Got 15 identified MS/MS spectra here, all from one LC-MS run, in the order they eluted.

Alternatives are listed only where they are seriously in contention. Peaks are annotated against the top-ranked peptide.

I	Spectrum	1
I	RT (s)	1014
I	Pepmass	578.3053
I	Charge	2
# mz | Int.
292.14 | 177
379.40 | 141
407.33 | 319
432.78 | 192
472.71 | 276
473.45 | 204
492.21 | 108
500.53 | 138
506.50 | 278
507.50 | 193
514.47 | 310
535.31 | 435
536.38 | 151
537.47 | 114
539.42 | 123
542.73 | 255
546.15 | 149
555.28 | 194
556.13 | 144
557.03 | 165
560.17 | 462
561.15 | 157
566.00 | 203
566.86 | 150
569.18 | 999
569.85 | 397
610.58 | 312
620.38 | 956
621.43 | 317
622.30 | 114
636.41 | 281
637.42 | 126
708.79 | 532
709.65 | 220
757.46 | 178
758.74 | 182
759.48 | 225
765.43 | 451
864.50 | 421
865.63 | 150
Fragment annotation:
  407.33 y3
  535.31 y4
  636.41 y5
  765.43 y6
  864.50 y7
  432.78 y7(2+)
  514.47 y8(2+)
  292.14 b3
  569.18 precursor-H2O(2+)
  536.38 y4+i
  637.42 y5+i
  865.63 y7+i
Interpretation: AGYVETKPYK
Match probability: 99%
Modified residues: none
Stretches of unproven order: A1-G2, P8-K10

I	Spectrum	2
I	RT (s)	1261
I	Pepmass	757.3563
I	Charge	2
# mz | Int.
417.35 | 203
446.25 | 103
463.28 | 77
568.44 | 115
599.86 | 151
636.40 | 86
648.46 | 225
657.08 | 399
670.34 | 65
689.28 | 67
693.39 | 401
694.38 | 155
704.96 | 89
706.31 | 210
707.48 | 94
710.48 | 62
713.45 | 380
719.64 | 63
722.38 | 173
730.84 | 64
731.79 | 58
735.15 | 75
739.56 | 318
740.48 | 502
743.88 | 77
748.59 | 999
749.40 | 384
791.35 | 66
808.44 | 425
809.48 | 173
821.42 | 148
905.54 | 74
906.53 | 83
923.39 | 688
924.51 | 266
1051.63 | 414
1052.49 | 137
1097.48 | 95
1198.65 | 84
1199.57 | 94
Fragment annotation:
  417.35 y3
  693.39 y5
  808.44 y6
  923.39 y7
  1051.63 y8
  1198.65 y9
  599.86 y9(2+)
  657.08 y10(2+)
  463.28 b4
  706.31 b6
  821.42 b7
  1097.48 b9
  670.34 b11(2+)
  791.35 y6-NH3
  905.54 y7-H2O
  704.96 y11-H2O(2+)
  446.25 b4-NH3
  689.28 b6-NH3
  748.59 precursor-H2O(2+)
  694.38 y5+i
  707.48 b6+i
  809.48 y6+i
  924.51 y7+i
  1052.49 y8+i
Interpretation: SNNFKDDFEKNR
Match probability: 99%
Modified residues: none
Stretches of unproven order: S1-N2, F8-E9, K10-N11

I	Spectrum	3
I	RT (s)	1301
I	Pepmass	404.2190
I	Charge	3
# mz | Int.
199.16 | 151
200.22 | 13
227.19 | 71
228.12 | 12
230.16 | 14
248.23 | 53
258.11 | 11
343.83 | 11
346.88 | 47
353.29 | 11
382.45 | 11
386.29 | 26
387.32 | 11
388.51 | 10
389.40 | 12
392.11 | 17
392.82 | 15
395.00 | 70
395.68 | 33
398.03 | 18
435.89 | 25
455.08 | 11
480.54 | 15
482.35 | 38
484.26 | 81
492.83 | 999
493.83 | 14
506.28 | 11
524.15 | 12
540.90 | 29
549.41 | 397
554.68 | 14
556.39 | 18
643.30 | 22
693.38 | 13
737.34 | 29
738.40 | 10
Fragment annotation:
  248.23 y2
  643.30 y5
  435.89 y7(2+)
  492.83 y8(2+)
  549.41 y9(2+)
  227.19 b2
  482.35 b8(2+)
  199.16 a2
Interpretation: LLNNIHEETK
Match probability: 99%
Modified residues: none
Stretches of unproven order: N4-I5, H6-E8, T9-K10

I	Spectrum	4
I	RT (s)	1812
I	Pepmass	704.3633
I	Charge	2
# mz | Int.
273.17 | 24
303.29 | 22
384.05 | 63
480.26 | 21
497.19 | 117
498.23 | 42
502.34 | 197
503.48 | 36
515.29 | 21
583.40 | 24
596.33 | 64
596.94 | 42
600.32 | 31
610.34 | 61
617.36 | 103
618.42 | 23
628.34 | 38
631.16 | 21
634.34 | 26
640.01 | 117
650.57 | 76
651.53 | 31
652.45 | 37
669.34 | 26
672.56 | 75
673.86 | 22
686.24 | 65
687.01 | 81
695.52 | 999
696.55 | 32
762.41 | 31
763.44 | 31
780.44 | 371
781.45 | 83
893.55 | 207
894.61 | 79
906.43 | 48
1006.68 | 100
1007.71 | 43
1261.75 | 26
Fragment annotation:
  303.29 y2
  502.34 y4
  617.36 y5
  780.44 y6
  893.55 y7
  1006.68 y8
  596.33 y10(2+)
  640.01 y11(2+)
  515.29 b5
  628.34 b6
  906.43 b8
  762.41 y6-H2O
  384.05 b4-H2O
  497.19 b5-H2O
  610.34 b6-H2O
  695.52 precursor-H2O(2+)
  503.48 y4+i
  618.42 y5+i
  781.45 y6+i
  894.61 y7+i
  1007.71 y8+i
Interpretation: ESGQLIYDAQRK
Match probability: 99%
Modified residues: none
Stretches of unproven order: G3-Q4, A9-Q10, R11-K12

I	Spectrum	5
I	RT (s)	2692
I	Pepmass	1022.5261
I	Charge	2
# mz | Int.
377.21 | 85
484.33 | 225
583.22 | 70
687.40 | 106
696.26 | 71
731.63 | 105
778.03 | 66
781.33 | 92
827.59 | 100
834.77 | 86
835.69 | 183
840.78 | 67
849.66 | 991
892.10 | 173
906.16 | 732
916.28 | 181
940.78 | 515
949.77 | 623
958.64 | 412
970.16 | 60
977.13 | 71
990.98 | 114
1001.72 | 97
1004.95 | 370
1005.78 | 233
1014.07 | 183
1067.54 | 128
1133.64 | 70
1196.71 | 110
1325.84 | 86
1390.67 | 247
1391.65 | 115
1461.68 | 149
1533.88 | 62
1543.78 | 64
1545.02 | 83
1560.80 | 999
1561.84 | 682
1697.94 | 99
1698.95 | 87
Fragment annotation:
  484.33 y4
  583.22 y5
  1067.54 y9
  1196.71 y10
  778.03 y13(2+)
  834.77 y14(2+)
  916.28 y15(2+)
  377.21 b3
  1133.64 b9
  1390.67 b11
  1461.68 b12
  731.63 b12(2+)
  1560.80 b13
  1697.94 b14
  849.66 b14(2+)
  906.16 b15(2+)
  949.77 b16(2+)
  1543.78 b13-NH3
  1391.65 b11+i
  1561.84 b13+i
  1698.95 b14+i
Interpretation: NVYLTEQERQEAVHLSK
Match probability: 99%
Modified residues: none
Stretches of unproven order: N1-V2, T5-Q7, Q10-E11

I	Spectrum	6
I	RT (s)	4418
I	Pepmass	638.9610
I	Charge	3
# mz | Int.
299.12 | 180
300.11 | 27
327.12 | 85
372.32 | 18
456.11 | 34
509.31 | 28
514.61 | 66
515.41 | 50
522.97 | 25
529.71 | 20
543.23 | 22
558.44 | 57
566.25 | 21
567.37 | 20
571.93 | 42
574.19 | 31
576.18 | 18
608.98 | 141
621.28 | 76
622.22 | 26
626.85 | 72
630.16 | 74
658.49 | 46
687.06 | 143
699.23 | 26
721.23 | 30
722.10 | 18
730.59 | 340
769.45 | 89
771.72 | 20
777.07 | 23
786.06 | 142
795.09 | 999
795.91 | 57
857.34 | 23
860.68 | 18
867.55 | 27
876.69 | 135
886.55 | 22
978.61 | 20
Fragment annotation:
  522.97 y9(2+)
  558.44 y10(2+)
  608.98 y11(2+)
  658.49 y12(2+)
  687.06 y13(2+)
  730.59 y14(2+)
  795.09 y15(2+)
  876.69 y16(2+)
  327.12 b2
  456.11 b3
  543.23 b4
  699.23 b6
  786.06 y15-H2O(2+)
  299.12 a2
Interpretation: YYESGVTAGDFMGAYKR
Match probability: 99%
Modified residues: none
Stretches of unproven order: G9-R17

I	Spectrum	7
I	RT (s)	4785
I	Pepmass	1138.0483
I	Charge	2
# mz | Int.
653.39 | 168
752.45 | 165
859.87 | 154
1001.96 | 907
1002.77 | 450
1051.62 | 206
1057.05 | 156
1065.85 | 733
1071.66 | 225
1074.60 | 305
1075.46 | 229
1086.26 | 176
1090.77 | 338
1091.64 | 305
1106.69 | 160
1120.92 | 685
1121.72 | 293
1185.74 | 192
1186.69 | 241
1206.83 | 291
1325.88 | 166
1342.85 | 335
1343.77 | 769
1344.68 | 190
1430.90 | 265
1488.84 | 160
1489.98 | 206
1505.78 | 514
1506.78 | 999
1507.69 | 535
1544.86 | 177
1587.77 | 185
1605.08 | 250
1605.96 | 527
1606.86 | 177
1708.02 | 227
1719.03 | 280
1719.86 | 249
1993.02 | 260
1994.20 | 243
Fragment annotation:
  1090.77 y9
  1342.85 y11
  1505.78 y12
  1605.08 y13
  859.87 y14(2+)
  1001.96 y17(2+)
  1185.74 b11
  1325.88 y11-NH3
  1488.84 y12-NH3
  1587.77 y13-NH3
  653.39 b7-H2O
  752.45 b8-H2O
Interpretation: GTDGQVLVYHDMLNYGVEHK
Match probability: 90%
Modified residues: none
Stretches of unproven order: G1-D3, G4-V6, H10-D11, M12-K20

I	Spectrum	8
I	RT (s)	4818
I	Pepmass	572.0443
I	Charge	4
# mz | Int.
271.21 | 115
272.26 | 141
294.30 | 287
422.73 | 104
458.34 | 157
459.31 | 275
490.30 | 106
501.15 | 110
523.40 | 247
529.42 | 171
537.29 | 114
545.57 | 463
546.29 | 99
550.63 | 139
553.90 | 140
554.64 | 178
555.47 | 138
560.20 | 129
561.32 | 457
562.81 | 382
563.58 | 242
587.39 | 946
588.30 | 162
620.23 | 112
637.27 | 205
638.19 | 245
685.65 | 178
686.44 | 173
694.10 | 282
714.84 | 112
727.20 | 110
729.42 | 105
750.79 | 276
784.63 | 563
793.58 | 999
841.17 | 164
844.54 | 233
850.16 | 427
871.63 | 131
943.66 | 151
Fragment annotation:
  490.30 y4
  587.39 y5
  294.30 y5(2+)
  458.34 y8(2+)
  729.42 b13(2+)
  793.58 b14(2+)
  529.42 b14(3+)
  850.16 b15(2+)
  784.63 b14-H2O(2+)
  841.17 b15-H2O(2+)
  588.30 y5+i
Interpretation: QHDVKGDVYQSLSQLPESVR
Match probability: 90%
Modified residues: none
Stretches of unproven order: Q1-L12, E17-R20

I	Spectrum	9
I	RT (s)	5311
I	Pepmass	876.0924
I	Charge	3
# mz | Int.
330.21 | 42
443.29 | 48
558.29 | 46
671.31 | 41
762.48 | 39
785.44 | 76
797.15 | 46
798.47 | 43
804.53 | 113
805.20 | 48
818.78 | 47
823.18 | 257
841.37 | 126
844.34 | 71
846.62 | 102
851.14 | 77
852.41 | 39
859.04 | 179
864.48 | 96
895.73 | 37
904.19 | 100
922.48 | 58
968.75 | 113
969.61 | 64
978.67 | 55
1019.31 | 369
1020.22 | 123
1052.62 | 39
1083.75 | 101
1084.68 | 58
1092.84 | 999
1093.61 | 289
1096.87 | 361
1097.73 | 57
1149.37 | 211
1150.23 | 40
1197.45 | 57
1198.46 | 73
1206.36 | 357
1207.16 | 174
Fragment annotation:
  558.29 y4
  671.31 y5
  785.44 y6
  922.48 y7
  797.15 y13(2+)
  846.62 y14(2+)
  904.19 y15(2+)
  968.75 y16(2+)
  1019.31 y17(2+)
  1092.84 y18(2+)
  1206.36 y20(2+)
  804.53 y20(3+)
  330.21 b3
  443.29 b4
  978.67 b17(2+)
  1083.75 y18-H2O(2+)
  1149.37 y19(2+) or y9-NH3
Interpretation: SQNIFTEDVANKLDEHNIYYGR
Match probability: 99%
Modified residues: none
Stretches of unproven order: S1-Q2, A10-E15, Y19-R22

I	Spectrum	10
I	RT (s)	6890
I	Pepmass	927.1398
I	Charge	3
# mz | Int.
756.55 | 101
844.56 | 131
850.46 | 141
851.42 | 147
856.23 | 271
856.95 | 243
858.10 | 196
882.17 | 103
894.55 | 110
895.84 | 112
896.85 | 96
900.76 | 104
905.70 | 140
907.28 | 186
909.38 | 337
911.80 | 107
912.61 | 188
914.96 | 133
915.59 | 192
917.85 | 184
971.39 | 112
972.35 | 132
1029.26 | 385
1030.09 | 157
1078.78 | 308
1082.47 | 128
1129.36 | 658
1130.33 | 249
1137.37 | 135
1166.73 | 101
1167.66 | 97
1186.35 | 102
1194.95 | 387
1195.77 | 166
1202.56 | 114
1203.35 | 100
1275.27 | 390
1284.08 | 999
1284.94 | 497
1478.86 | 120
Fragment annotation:
  756.55 y13(2+)
  907.28 y16(2+)
  971.39 y17(2+)
  1029.26 y18(2+)
  1078.78 y19(2+)
  1129.36 y20(2+)
  1202.56 y21(2+)
  1284.08 y22(2+)
  1275.27 y22-H2O(2+)
Interpretation: VLYM[Oxidation]TVDEVSDEKVHNIITTLSEK
Match probability: 90%
Modified residues: oxidation on M4
Stretches of unproven order: V1-L2, V9-D11, E12-K24

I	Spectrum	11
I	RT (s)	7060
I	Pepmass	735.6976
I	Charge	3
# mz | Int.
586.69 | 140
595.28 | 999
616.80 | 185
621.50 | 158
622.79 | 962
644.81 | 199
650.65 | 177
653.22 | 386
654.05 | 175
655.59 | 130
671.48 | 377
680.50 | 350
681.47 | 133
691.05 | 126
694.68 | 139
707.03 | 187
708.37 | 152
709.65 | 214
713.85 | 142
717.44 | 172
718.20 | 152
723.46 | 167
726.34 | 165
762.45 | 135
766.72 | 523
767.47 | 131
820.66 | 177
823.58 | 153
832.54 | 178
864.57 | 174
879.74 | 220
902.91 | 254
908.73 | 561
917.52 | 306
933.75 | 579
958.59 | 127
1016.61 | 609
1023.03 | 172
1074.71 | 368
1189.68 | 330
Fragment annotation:
  621.50 y5
  864.57 y7
  1189.68 y10
  595.28 y10(2+)
  644.81 y11(2+)
  917.52 b8
  671.48 b12(2+)
  832.54 b15-H2O(2+)
Interpretation: M[Oxidation]AEDIDLIVPEVNEPTFTR
Match probability: 90%
Modified residues: oxidation on M1
Stretches of unproven order: M1-I8, P10-V12, N13-E14, P15-R19

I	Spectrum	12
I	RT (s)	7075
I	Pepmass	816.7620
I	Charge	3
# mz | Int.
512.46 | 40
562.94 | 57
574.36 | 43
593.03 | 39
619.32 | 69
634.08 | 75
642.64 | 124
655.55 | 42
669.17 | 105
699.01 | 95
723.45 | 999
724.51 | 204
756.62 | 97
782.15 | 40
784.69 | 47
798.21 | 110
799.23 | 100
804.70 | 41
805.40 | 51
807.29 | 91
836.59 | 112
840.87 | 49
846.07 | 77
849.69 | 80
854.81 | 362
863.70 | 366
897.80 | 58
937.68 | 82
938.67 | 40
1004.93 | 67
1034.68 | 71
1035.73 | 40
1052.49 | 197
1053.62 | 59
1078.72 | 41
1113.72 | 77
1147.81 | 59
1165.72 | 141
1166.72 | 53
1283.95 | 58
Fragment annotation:
  512.46 y4
  723.45 y6
  836.59 y7
  937.68 y8
  1052.49 y9
  1165.72 y10
  655.55 b6
  784.69 b7
  593.03 b11(2+)
  1283.95 b12
  642.64 b12(2+)
  699.01 b13(2+)
  807.29 b15(2+)
  863.70 b16(2+)
  1004.93 b19(2+)
  1034.68 y9-H2O
  1147.81 y10-H2O
  798.21 b15-H2O(2+)
  854.81 b16-H2O(2+)
  756.62 b14(2+) or a7
  724.51 y6+i
  938.67 y8+i
  1035.73 y9-H2O+i
  1053.62 y9+i
Interpretation: AKQDVIELEGTVLDTLPNAM[Oxidation]FK
Match probability: 99%
Modified residues: oxidation on M20
Stretches of unproven order: A1-I6, L8-T11, P17-N18, M20-K22

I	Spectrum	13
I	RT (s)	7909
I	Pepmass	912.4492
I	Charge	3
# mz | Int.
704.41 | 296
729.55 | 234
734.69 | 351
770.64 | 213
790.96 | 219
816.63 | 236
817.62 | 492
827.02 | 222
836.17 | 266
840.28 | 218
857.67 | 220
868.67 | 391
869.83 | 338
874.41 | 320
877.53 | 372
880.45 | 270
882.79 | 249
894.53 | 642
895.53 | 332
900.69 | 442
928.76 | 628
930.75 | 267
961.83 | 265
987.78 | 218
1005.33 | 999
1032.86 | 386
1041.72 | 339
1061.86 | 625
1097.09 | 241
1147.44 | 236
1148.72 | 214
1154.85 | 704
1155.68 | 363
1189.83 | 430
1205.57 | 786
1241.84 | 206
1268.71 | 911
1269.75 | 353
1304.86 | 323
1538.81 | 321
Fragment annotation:
  930.75 y9
  882.79 y16(2+)
  961.83 y18(2+)
  1005.33 y19(2+)
  1061.86 y20(2+)
  1097.09 y21(2+)
  1154.85 y22(2+)
  1205.57 y23(2+)
  894.53 b17-H2O(2+)
Interpretation: NPDTDAISSAIIMAEFEQLRGNSGAK
Match probability: 90%
Modified residues: none
Stretches of unproven order: N1-D3, S9-A10, I11-E17, Q18-K26

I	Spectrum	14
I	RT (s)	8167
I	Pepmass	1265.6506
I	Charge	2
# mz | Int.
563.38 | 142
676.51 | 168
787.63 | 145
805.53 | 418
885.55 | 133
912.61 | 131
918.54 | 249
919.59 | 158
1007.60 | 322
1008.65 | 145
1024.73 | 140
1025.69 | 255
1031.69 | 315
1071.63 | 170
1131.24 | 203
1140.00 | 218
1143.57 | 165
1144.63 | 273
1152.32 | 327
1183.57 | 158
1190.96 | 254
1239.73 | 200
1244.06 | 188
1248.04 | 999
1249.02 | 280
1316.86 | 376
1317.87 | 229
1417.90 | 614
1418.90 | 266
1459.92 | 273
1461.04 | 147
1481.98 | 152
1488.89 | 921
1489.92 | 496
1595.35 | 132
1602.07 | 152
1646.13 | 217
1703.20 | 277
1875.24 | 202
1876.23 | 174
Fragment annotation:
  563.38 y5
  676.51 y6
  805.53 y7
  918.54 y8
  1031.69 y9
  1144.63 y10
  1316.86 y12
  1417.90 y13
  1488.89 y14
  1602.07 y15
  1703.20 y16
  1875.24 y18
  1152.32 y22(2+)
  912.61 b9-NH3
  1024.73 b10-H2O
  1025.69 b10-NH3
  919.59 y8+i
  1317.87 y12+i
  1418.90 y13+i
  1489.92 y14+i
  1876.23 y18+i
Interpretation: QVTVNNGDTIATGDLLIEIEKATD
Match probability: 99%
Modified residues: none
Stretches of unproven order: Q1-V2, T3-N6, G7-D8, G13-D14, E20-D24

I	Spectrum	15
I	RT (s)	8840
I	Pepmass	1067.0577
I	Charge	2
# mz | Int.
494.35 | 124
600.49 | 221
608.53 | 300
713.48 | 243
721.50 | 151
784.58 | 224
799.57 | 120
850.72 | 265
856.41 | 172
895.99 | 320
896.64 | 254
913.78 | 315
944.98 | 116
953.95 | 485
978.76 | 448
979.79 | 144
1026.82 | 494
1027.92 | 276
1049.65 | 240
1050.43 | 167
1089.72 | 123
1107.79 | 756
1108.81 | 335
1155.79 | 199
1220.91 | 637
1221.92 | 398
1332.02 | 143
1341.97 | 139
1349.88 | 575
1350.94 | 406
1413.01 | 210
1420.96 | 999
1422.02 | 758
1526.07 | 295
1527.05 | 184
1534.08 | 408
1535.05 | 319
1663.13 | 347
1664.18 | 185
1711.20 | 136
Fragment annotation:
  494.35 y4
  608.53 y5
  721.50 y6
  850.72 y7
  978.76 y8
  1107.79 y9
  1220.91 y10
  1349.88 y11
  1420.96 y12
  1534.08 y13
  1663.13 y14
  953.95 y16(2+)
  600.49 b5
  713.48 b6
  784.58 b7
  913.78 b8
  1026.82 b9
  1155.79 b10
  1413.01 b12
  1526.07 b13
  1711.20 b15
  856.41 b15(2+)
  1089.72 y9-H2O
  896.64 b8-NH3
  979.79 y8+i
  1027.92 b9+i
  1108.81 y9+i
  1221.92 y10+i
  1350.94 y11+i
  1422.02 y12+i
  1527.05 b13+i
  1535.05 y13+i
  1664.18 y14+i
Interpretation: NIDKEIAEIEQEINAYLK
Match probability: 99%
Modified residues: none
Stretches of unproven order: N1-I2, D3-K4, Y16-K18

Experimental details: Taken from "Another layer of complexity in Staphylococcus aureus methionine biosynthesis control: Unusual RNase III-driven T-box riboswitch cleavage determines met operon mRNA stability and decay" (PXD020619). Material from Staphylococcus aureus subsp. aureus str. Newman was analysed. The digestion used trypsin. The data were collected using CID fragmentation. Fragment masses are of low resolution, good to about 0.5 m/z.